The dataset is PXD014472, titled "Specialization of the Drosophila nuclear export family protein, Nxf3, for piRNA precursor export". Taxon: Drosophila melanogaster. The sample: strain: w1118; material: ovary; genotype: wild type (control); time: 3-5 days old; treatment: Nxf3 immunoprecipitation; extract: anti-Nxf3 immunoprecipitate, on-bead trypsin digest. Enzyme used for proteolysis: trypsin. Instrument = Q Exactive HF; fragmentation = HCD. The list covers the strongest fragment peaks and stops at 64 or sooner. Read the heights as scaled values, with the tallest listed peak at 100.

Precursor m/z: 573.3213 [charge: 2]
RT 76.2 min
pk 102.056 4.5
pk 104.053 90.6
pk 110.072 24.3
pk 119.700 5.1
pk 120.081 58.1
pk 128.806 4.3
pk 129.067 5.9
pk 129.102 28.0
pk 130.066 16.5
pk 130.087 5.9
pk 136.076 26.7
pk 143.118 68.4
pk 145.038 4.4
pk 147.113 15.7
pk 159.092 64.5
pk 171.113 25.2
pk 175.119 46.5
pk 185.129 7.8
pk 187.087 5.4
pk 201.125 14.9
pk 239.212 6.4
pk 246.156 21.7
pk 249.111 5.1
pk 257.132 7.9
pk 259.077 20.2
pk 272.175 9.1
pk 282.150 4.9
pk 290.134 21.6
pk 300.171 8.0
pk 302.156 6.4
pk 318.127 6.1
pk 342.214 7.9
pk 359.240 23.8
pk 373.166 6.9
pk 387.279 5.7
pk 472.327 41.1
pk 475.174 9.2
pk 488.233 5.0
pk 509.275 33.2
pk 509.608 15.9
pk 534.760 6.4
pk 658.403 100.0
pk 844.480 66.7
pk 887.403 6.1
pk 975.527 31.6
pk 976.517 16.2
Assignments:
y1: 175.12
y2: 246.16
y3: 359.24
y4: 472.33
y5: 658.40
y6: 844.48
y7: 975.53
b2: 171.11
b3: 302.16
b4: 488.23
y3-NH3: 342.21
a2: 143.12
int(LA): 185.13
int(WL-CO): 272.18
int(MW-CO): 290.13
int(WL): 300.17
int(MW): 318.13
int(WW): 373.17
immonium M: 104.05
immonium W: 159.09
Call: GLMWWLLAR
Estimated probability: 0.99
Chemical formula: C56H84N14O10S | Error: +5.7 ppm | Explained intensity: 65% | Bond coverage: 7 of 8 | Measured neutral mass: 1144.628 Da | Order taken from the database: G1-L2